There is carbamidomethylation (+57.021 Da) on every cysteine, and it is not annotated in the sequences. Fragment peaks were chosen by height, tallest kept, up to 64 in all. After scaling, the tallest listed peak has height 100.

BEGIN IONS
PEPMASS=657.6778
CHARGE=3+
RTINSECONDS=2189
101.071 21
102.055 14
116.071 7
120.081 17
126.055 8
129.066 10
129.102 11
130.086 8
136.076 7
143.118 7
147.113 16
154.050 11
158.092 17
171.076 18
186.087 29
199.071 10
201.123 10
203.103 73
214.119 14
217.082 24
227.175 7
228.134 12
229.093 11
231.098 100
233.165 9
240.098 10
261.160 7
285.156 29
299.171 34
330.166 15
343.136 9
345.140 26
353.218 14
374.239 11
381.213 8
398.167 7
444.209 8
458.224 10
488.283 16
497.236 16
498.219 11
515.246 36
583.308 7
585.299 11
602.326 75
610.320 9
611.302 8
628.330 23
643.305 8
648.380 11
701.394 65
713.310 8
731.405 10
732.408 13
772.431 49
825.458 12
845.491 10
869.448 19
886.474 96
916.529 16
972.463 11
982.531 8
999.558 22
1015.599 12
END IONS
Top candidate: SE(me)VNALSEQINAVNNNIK
ID confidence: 85%
Mods: methylation on E2; Monoisotopic mass: 1970.0069 Da; Precursor mass error: +2.4 ppm; Cleavages seen: 13 of 17; Neutral mass: 1970.012 Da; Stretches of unproven order: S1-E2, S7-Q9, N16-I17
Interpreted peaks: 101.071 [Imm-Q] | 102.055 [Imm-E] | 129.102 [y(1)-H2O+] | 130.086 [y(1)-NH3+] | 147.113 [y(1)+] | 158.092 [int(NA-CO)] | 186.087 [int(NA)] | 199.071 [int(SE-H2O)] | 201.123 [int(LS)] | 203.103 [a(2)+] | 214.119 [int(VN)] | 217.082 [int(SE)] | 228.134 [int(IN)] | 229.093 [int(NN)] | 231.098 [b(2)+] | 285.156 [int(VNA)] | 299.171 [int(NAL)] | 330.166 [b(3)+] | 343.136 [int(NNN)] | 345.140 [int(SEQ)] | 374.239 [y(3)+] | 444.209 [b(4)+] | 458.224 [int(LSEQ)] | 488.283 [y(4)+] | 497.236 [b(5)-H2O+] | 498.219 [b(5)-NH3+] | 515.246 [b(5)+] | 585.299 [y(5)-NH3+] | 602.326 [y(5)+] | 610.320 [b(6)-H2O+] | 611.302 [b(6)-NH3+] | 628.330 [b(6)+] | 701.394 [y(6)+] | 772.431 [y(7)+] | 869.448 [y(8)-NH3+] | 886.474 [y(8)+] | 972.463 [b(9)+] | 982.531 [y(9)-NH3+] | 999.558 [y(9)+]

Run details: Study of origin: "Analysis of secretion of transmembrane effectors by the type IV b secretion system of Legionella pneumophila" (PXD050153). This sample is of Legionella pneumophila origin. Digested with trypsin. The measurements used Q Exactive as the mass spectrometer and HCD for fragmentation.